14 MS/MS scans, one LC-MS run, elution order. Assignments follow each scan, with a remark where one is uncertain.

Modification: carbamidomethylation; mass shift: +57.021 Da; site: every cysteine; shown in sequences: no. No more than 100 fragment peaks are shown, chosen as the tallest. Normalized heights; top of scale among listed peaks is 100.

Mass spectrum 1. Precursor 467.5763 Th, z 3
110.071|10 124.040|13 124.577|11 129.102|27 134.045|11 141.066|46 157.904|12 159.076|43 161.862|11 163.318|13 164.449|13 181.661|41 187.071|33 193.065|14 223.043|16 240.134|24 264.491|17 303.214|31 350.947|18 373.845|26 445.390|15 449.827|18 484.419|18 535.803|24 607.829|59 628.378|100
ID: GEGSGQEKPVEKR
Match probability: 90%
Runners-up: none close
PTMs: none
Mass error: +1.1 ppm
Bonds covered: 4 of 12
Protein match: Uncharacterized protein Rv2083 (Rv2083, P9WLK3)
Protein positions: 243-255
Annotated peaks:
159.076	a2
187.071	b2
303.214	y2
535.803	y9++
607.829	y11++
628.378	y5

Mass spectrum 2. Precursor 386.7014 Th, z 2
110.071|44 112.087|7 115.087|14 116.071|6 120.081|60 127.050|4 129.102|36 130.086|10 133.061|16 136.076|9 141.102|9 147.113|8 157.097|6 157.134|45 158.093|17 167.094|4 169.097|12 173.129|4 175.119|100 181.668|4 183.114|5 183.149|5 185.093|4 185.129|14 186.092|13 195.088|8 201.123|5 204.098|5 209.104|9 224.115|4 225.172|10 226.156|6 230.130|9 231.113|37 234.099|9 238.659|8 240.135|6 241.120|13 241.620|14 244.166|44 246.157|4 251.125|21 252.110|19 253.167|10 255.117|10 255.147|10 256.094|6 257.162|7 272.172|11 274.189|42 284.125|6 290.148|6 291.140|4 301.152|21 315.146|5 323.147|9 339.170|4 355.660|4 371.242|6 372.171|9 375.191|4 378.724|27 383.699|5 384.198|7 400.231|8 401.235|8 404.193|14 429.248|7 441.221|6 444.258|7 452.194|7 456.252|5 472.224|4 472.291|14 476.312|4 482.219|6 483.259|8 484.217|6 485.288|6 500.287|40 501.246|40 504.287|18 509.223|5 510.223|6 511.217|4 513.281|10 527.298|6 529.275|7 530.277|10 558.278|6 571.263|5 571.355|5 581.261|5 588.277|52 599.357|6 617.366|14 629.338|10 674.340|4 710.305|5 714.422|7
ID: ALSPNDR
Match probability: 98%
Runners-up: none close
PTMs: none
Mass error: +0.9 ppm
Bonds covered: 5 of 6
Protein match: Penicillin-binding protein 1A (ponA1, P71707)
Protein positions: 364-370
Annotated peaks:
112.087	immonium R-NH3
157.134	a2
158.093	y1-NH3
175.119	y1
185.129	b2
244.166	a3
251.125	y4++
290.148	y2
404.193	y3
483.259	b5
484.217	y4-NH3
501.246	y4
581.261	b6-NH3
588.277	y5

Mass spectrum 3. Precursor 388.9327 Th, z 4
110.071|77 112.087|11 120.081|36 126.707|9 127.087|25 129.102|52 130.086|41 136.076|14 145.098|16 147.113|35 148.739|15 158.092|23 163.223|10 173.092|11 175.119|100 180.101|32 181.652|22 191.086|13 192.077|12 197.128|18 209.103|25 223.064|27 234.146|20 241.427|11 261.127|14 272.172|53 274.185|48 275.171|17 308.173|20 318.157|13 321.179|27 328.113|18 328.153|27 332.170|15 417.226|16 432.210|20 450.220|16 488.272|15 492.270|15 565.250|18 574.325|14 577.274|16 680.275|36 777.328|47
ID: LM(ox)AVHAHPDDESSK
Match probability: 99%
Runners-up: none close
PTMs: oxidation on M2
Mass error: +1.9 ppm
Bonds covered: 9 of 13
Protein match: Mycothiol S-conjugate amidase (mca, P9WJN1)
Protein positions: 6-19
Annotated peaks:
110.071	immonium H
129.102	y1-H2O
130.086	y1-NH3
147.113	y1
197.128	b2-CH4SO
234.146	y2
261.127	b2
308.173	internal AVH
321.179	y3
328.113	internal PDD
332.170	b3
432.210	y4-H2O
450.220	y4
565.250	y5
680.275	y6
777.328	y7

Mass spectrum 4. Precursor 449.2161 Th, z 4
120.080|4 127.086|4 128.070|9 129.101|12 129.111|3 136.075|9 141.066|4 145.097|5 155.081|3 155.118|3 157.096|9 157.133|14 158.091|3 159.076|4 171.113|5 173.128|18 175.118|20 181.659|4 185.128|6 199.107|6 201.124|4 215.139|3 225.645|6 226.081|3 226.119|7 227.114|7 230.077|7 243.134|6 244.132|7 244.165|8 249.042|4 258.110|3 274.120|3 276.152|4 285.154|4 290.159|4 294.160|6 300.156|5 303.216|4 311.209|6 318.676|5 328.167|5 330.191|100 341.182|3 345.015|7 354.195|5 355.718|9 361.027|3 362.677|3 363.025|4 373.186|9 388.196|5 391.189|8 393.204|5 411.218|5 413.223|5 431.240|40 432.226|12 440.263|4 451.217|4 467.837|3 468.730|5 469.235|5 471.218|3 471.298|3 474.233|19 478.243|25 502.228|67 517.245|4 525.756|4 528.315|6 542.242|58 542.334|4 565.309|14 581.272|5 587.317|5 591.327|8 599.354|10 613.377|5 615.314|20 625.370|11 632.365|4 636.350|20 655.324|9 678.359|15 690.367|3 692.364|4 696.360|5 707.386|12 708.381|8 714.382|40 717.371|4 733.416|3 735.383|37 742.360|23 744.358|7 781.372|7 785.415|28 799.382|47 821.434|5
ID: SREEIENDNAADFKR
Match probability: 99%
Runners-up: none close
PTMs: none
Mass error: +0.7 ppm
Bonds covered: 12 of 14
Protein match: endopeptidase La (Rv3194c, O53340)
Protein positions: 103-117
Annotated peaks:
120.080	immonium F
158.091	y1-NH3
175.118	y1
225.645	y3++
227.114	b2-NH3
258.110	internal AAD
303.216	y2
318.676	y5++
354.195	y6++
373.186	b3
411.218	y7++
468.730	y8++
469.235	y8++ iso1
474.233	a4
502.228	b4
517.245	y9-NH3++
525.756	y9++
565.309	y4
581.272	y10-H2O++
587.317	a5
615.314	b5
636.350	y5
690.367	y6-NH3
707.386	y6
744.358	b6
821.434	y7
Apparently also in the isolation window: LADAGLNPK (2+), giving b2 185.128, y2 244.165, b3 300.156, y4 471.298, y5 528.315, y6 599.354, y7 714.382, y8 785.415

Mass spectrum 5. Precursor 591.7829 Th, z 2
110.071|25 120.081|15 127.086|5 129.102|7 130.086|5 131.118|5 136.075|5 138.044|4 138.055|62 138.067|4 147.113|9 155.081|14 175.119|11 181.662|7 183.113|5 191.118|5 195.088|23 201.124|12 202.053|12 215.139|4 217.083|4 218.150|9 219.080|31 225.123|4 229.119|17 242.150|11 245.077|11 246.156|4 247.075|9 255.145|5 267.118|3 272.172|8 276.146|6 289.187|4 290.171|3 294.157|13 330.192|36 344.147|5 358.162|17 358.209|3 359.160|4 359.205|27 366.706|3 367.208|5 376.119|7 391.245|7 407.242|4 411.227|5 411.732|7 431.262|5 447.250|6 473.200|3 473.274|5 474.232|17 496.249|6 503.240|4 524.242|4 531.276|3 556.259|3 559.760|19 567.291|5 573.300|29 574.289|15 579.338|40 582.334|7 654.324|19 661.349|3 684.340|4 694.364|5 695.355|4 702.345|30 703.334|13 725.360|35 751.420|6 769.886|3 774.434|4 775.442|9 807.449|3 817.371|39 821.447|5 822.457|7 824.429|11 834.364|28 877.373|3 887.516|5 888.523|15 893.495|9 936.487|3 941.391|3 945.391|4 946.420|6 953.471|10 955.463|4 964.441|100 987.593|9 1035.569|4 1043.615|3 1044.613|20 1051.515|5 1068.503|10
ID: MDELDPHVAR
Match probability: 90%
Runners-up: none close
PTMs: none
Mass error: +1.1 ppm
Bonds covered: 7 of 9
Protein match: ESX-1 secretion-associated protein EspL (espL, P9WJB9)
Protein positions: 3-12
Annotated peaks:
110.071	immonium H
175.119	y1
219.080	a2
246.156	y2
247.075	b2
290.171	y5++
376.119	b3
579.338	y5
694.364	y6
807.449	y7
936.487	y8
1051.515	y9

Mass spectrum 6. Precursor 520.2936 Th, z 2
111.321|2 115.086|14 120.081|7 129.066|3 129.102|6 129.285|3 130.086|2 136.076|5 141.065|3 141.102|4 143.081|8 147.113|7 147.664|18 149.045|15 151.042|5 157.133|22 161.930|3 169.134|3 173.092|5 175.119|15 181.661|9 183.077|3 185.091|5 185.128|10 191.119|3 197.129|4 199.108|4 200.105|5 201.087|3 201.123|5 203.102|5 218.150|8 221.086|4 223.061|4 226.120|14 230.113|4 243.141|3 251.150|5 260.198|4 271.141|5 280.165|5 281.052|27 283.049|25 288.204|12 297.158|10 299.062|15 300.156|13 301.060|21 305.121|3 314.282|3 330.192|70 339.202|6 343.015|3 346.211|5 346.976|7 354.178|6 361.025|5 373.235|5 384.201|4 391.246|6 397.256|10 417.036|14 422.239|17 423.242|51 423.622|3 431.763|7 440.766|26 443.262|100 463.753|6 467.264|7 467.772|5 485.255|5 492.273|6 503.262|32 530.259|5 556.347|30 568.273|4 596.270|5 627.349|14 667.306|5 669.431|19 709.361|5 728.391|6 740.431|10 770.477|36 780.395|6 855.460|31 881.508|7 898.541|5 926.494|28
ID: IADLTEHLK
Match probability: 99%
Runners-up: none close
PTMs: none
Mass error: +1.6 ppm
Bonds covered: 7 of 8
Protein match: Small ribosomal subunit protein uS15 (rpsO, P9WH55)
Protein positions: 36-44
Annotated peaks:
129.102	y1-H2O
130.086	y1-NH3
147.113	y1
157.133	a2
185.128	b2
260.198	y2
300.156	b3
397.256	y3
463.753	y8++
627.349	y5
740.431	y6
780.395	b7
855.460	y7
926.494	y8
Apparently also in the isolation window: AAQTLLPQAK (2+), giving b2 143.081, y2 218.150, b3 271.141, y3 346.211, y4 443.262, y5 556.347, y6 669.431, y7 770.477, y8 898.541

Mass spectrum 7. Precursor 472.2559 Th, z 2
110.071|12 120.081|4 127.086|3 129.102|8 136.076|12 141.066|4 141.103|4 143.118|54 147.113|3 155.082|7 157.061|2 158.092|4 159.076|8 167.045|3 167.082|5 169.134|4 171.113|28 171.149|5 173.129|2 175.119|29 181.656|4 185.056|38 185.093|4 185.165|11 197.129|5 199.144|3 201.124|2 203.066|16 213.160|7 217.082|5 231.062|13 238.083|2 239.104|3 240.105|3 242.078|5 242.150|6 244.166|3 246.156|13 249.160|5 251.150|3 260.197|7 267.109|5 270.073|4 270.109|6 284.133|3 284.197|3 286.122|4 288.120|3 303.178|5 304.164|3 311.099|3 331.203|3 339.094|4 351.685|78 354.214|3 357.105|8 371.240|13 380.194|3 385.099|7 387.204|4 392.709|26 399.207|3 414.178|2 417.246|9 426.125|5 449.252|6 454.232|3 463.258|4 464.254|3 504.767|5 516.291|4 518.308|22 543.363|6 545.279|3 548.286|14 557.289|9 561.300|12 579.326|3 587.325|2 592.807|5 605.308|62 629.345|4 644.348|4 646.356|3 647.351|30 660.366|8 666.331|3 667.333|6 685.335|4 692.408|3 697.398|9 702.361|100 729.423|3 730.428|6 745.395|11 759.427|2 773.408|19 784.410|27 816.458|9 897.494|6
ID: GLAPGMLER
Match probability: 99%
Runners-up: none close
PTMs: none
Mass error: +1.7 ppm
Bonds covered: 7 of 8
Protein match: Fatty acyl-CoA reductase Rv0547c (Rv0547c, O06413)
Protein positions: 160-168
Annotated peaks:
127.086	internal PG-CO
143.118	a2
155.082	internal PG
158.092	y1-NH3
171.113	b2
175.119	y1
242.150	b3
286.122	internal PGM
304.164	y2
351.685	y6++
387.204	y7++
399.207	internal PGML
417.246	y3
548.286	y4
605.308	y5
685.335	y6-NH3
702.361	y6
Apparently also in the isolation window: DDASEIHEFPVR (3+), giving b2 231.062, y3 371.240, y4 518.308, y5 647.351, y6 784.410, y7 897.494

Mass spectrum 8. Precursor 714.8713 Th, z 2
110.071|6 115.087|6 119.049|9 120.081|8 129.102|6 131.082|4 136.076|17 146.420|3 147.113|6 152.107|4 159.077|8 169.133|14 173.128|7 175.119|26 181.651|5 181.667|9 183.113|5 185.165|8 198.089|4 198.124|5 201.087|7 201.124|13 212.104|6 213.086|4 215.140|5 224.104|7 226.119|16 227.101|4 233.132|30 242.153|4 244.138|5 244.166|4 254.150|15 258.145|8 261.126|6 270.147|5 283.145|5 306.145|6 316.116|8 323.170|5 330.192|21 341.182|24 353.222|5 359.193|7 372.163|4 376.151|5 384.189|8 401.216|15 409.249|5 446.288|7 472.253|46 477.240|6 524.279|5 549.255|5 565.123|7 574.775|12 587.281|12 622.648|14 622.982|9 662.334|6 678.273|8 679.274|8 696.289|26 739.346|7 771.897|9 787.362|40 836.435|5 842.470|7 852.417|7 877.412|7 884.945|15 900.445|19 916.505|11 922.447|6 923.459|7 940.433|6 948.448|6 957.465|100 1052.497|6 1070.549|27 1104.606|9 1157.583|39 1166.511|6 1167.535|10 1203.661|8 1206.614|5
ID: ASISLGLAEDAPER
Match probability: 99%
Runners-up: none close
PTMs: none
Mass error: +1.7 ppm
Bonds covered: 10 of 13
Protein match: 2-succinyl-5-enolpyruvyl-6-hydroxy-3-cyclohexene-1-carboxylate synthase (menD, P9WK11)
Protein positions: 132-145
Annotated peaks:
131.082	a2
159.077	b2
173.128	internal SI-CO
175.119	y1
183.113	internal SI-H2O
201.087	internal AE
201.124	internal SI
244.166	a3
254.150	b3-H2O
258.145	internal SLG
316.116	internal AED
341.182	b4-H2O
359.193	b4
384.189	y3-NH3
401.216	y3
472.253	y4
587.281	y5
787.362	y7
842.470	b9
900.445	y8
940.433	y9-NH3
957.465	y9
1070.549	y10
1157.583	y11

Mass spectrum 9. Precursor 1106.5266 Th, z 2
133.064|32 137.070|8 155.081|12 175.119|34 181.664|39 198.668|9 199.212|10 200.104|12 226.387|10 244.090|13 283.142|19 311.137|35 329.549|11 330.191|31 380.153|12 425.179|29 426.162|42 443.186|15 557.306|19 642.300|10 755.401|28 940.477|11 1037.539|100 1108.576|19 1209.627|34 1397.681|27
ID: QAQDVSWGMTAPGGAPTPVADR
Match probability: 90%
Runners-up: none close
PTMs: none
Mass error: +0.4 ppm
Bonds covered: 10 of 21
Protein match: Conserved protein (Rv0831c, O53842)
Protein positions: 52-73
Annotated peaks:
155.081	internal PG
175.119	y1
200.104	b2
283.142	internal APGG
311.137	b3-NH3
425.179	b4-H2O
426.162	b4-NH3
443.186	b4
557.306	y5
755.401	y7
940.477	y10
1037.539	y11
1108.576	y12
1209.627	y13
1397.681	y15

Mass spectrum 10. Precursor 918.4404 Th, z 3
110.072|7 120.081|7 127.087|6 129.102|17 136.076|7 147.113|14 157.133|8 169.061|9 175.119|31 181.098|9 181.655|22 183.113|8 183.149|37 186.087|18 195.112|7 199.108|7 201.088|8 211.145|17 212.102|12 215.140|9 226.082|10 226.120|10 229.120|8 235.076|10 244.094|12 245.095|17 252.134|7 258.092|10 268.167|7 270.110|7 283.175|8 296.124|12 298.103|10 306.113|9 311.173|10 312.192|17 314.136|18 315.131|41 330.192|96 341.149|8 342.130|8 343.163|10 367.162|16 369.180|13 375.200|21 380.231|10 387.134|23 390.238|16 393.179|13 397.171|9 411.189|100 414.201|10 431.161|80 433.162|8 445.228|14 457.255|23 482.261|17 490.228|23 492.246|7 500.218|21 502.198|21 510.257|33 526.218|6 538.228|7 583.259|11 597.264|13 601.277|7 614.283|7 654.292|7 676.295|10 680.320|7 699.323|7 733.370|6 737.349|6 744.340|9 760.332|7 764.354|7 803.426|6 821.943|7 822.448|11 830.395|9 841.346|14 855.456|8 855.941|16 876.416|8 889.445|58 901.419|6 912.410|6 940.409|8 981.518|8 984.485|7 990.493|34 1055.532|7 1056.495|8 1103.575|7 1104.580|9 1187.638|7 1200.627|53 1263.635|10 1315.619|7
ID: ANEVEAPM(ox)ADPPTDVPITPCELTAAK
Match probability: 90%
Runners-up: none close
PTMs: oxidation on M8
Mass error: +2.1 ppm
Bonds covered: 11 of 25
Protein match: ESX-1 secretion-associated protein EspB (espB, P9WJD9)
Protein positions: 18-43
Annotated peaks:
129.102	y1-H2O
147.113	y1
169.061	b2-NH3
186.087	b2
296.124	internal PTD-H2O
298.103	b3-NH3
312.192	internal PIT
314.136	internal PTD
315.131	b3
343.163	internal NEV
387.134	internal PCE
390.238	y4
397.171	b4-NH3
411.189	internal DPPT
414.201	b4
431.161	internal PM(ox)AD
445.228	y8++
500.218	internal PCEL
510.257	internal PPTDV
526.218	b5-NH3
614.283	b6
841.346	b8-NH3
855.456	y16++
889.445	y8
990.493	y9
1103.575	y10
1104.580	y10 iso1
1200.627	y11

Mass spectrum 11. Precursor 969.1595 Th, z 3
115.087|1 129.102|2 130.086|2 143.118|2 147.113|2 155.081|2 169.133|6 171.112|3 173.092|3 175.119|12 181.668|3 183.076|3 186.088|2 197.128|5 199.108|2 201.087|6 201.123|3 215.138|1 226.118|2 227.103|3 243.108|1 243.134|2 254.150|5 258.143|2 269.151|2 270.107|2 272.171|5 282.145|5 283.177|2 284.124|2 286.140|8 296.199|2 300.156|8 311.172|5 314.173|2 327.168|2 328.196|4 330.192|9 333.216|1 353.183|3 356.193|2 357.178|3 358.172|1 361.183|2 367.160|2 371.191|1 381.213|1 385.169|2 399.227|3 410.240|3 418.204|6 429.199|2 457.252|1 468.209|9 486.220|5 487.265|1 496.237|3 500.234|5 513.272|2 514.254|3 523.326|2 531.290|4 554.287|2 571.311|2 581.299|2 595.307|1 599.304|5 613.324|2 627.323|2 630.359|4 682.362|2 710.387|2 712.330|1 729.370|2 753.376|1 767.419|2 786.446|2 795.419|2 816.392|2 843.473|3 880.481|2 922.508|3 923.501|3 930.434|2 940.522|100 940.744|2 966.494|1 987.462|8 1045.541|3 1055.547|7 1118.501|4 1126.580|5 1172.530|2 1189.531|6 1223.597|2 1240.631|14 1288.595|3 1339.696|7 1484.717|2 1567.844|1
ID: GAGGLPSAAIGGGVAVGEPVVAMGNSGGQGGTPR
Match probability: 90%
Runners-up: none close
PTMs: none
Mass error: +1.9 ppm
Bonds covered: 16 of 33
Protein match: Serine protease, putative (MT0133, L7N4F0)
Protein positions: 134-167
Annotated peaks:
175.119	y1
186.088	b3
243.108	b4
272.171	y2
328.196	a5
356.193	b5
487.265	y5
682.362	b9
712.330	y8-NH3
729.370	y8
816.392	y9
930.434	y10
966.494	b13
987.462	y11
1118.501	y12
1172.530	y13-NH3
1189.531	y13
1288.595	y14
1484.717	y16

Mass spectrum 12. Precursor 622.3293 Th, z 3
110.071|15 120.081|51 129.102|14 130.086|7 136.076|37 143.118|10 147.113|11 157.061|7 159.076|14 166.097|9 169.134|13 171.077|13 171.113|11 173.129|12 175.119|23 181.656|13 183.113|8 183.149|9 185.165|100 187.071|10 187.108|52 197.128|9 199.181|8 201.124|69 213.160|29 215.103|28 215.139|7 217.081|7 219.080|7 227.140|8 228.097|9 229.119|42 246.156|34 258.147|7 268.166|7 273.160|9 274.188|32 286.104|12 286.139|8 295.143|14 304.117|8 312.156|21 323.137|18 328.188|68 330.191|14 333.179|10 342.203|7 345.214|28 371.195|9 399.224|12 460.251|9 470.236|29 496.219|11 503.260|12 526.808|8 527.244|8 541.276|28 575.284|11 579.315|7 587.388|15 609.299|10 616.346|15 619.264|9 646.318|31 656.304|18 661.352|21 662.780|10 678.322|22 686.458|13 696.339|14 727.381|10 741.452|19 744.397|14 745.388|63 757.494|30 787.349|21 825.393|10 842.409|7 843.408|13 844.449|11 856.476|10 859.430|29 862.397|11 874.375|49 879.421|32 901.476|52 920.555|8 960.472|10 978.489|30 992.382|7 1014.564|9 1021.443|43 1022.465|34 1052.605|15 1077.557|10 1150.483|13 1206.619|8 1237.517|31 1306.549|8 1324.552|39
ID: DMPSVSPVPVDPVAVVEK
Match probability: 60%
Runners-up: none close
Annotated peaks:
129.102	y1-H2O
130.086	y1-NH3
147.113	y1
219.080	a2
258.147	y2-H2O
526.808	y10++
616.346	y12-NH3++
741.452	y7
856.476	y8
1052.605	y10
Apparently also in the isolation window: DLLGVVADVDAR (2+), giving y1 175.119, b2 229.119, y2 246.156, b3 342.203, b4 399.224, y4 460.251, y5 575.284, y6 646.318, y7 745.388, y8 844.449, y9 901.476, y10 1014.564

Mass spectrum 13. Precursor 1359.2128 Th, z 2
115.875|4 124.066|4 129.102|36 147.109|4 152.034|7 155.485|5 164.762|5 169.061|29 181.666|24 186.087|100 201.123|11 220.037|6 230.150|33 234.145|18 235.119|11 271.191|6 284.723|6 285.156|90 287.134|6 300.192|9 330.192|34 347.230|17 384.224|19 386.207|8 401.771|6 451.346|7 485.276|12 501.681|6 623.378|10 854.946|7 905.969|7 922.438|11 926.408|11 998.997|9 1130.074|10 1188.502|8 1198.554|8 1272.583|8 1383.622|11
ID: GQVVTKPGTTTPHTEFEGQVYILSK
Match probability: 90%
Runners-up: none close
PTMs: none
Mass error: +1.4 ppm
Bonds covered: 7 of 24
Protein match: Elongation factor Tu (tuf, P9WNN1)
Protein positions: 292-316
Annotated peaks:
129.102	y1-H2O
169.061	b2-NH3
186.087	b2
201.123	internal VT
230.150	internal TK
234.145	y2
235.119	internal PH
285.156	b3
300.192	internal VVT
347.230	y3
384.224	b4
485.276	b5
623.378	y5

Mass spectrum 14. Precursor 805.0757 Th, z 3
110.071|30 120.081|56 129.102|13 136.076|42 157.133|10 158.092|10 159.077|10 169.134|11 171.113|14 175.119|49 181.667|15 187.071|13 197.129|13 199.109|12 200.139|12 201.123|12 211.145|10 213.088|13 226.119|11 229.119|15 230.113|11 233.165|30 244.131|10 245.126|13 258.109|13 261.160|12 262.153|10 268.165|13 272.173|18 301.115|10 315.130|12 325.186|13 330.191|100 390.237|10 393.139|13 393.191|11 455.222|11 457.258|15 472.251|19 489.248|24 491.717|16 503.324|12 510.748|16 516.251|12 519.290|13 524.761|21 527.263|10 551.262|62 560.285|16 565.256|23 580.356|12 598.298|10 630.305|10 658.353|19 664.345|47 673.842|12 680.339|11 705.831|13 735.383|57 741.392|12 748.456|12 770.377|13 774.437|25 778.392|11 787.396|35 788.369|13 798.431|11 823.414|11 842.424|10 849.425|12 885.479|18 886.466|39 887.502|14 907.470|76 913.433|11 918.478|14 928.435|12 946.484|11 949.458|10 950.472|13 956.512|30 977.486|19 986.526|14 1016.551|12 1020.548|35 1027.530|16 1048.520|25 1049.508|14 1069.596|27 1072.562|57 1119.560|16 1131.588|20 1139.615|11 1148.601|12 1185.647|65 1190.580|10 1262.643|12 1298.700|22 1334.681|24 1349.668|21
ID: FPDGEVVTM(ox)HVISVVEETPVGR
Match probability: 90%
Runners-up: none close
PTMs: oxidation on M9
Mass error: +2.4 ppm
Bonds covered: 9 of 21
Protein match: Uncharacterized protein Rv3788 (Rv3788, P9WKW7)
Protein positions: 96-117
Annotated peaks:
110.071	immonium H
120.081	immonium F
158.092	y1-NH3
175.119	y1
245.126	b2
565.256	b10++
658.353	y6
705.831	b13-H2O++
770.377	y7-NH3
787.396	y7
886.466	y8
928.435	b9-CH4SO
1027.530	y19++
1072.562	y10
1185.647	y11
Apparently also in the isolation window: FLSMDEIAAEIGVSK (2+), giving b2 261.160, y4 390.237, y8 774.437, y11 1131.588, y13 1349.668

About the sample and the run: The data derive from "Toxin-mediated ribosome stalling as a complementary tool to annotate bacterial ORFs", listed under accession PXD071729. The sample originates from Mycobacterium tuberculosis H37Rv. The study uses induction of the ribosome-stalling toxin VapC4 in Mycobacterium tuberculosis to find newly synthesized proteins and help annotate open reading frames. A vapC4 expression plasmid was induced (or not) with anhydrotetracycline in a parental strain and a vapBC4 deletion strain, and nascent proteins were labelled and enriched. Digest: trypsin. Data were collected on Orbitrap Eclipse.